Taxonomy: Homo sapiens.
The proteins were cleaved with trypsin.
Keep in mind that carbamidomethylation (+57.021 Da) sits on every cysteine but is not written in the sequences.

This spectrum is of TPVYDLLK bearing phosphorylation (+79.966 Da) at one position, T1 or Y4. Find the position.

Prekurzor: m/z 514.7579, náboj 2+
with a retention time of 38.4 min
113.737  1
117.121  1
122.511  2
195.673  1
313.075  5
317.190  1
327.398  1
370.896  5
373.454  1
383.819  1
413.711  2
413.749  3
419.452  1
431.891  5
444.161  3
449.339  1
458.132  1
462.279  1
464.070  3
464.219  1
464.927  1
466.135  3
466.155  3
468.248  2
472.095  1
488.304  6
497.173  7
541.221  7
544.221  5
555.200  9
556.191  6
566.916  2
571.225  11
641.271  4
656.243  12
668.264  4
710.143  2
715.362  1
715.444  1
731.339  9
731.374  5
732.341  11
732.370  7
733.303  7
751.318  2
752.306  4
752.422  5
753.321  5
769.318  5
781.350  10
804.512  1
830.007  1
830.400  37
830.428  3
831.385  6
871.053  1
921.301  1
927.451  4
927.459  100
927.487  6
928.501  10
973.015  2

What is seen for y5+ at 731.339, y6+ at 830.400 and y7+ at 927.459 fits Y4 and does not fit T1. The position is Y4, as in TPVY(ph)DLLK.

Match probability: 0.99
Labelled peaks: y7+ at 927.459; y6+ at 830.400; b5+ at 656.243; int PVY(ph)DLL at 781.350; y5+ at 731.339; y4+ at 488.304; b6+ at 769.318; b6-H2O+ at 751.318; int VY(ph)D at 458.132